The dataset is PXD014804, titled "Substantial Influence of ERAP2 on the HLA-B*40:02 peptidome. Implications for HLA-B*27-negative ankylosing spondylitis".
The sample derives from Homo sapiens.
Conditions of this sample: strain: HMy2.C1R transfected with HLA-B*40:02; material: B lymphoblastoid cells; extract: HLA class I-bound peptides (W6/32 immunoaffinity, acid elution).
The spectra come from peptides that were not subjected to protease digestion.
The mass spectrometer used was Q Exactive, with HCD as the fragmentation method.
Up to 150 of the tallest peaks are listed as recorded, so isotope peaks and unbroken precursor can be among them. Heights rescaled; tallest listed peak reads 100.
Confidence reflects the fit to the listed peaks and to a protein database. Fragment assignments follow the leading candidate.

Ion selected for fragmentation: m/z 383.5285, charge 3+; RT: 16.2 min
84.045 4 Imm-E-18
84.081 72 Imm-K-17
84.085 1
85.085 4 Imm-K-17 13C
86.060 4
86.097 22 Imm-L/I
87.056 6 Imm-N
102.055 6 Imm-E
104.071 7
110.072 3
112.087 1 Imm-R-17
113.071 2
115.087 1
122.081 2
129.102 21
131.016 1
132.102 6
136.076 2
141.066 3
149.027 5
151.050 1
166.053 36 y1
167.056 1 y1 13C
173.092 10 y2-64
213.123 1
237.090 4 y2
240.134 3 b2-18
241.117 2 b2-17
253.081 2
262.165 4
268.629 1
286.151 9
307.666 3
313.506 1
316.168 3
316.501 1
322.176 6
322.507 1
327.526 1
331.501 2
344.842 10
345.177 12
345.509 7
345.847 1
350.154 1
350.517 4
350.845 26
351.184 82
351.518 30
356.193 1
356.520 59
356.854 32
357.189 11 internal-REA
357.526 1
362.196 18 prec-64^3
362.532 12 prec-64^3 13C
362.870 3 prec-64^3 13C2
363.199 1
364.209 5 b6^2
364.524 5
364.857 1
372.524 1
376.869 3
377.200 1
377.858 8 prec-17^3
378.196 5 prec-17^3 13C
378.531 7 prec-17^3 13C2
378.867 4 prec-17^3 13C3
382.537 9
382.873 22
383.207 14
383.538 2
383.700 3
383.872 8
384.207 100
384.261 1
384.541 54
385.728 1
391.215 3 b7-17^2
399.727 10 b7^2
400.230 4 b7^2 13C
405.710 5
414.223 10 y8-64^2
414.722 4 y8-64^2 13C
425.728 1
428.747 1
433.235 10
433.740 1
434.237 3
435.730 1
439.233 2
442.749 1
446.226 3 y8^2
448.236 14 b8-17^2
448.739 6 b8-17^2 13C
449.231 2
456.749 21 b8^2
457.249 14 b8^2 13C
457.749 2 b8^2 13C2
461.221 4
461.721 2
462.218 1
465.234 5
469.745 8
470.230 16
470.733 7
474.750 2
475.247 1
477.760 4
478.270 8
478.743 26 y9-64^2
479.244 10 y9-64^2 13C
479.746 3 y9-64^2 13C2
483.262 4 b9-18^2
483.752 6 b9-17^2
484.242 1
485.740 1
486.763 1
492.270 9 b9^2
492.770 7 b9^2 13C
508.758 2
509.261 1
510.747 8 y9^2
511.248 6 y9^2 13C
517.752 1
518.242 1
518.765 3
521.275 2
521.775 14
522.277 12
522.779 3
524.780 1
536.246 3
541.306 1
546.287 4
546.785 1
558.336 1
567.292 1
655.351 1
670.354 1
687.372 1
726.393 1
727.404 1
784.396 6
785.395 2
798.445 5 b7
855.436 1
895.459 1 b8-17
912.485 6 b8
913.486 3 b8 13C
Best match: KEIREAANAM[Oxidation]
Estimated confidence: 99%
Calculated mass: 1147.5656 Da | Precursor mass error: -1.6 ppm | Share of listed intensity explained: 37% | Cleavages seen: 6 of 9 | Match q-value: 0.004 | From protein: Long-chain-fatty-acid--CoA ligase 4 (ACSL4, O60488) | Protein positions: 651-660 | Taxon: Homo sapiens | Measured neutral mass: 1147.564 Da | Order not shown by the fragments: I3-A6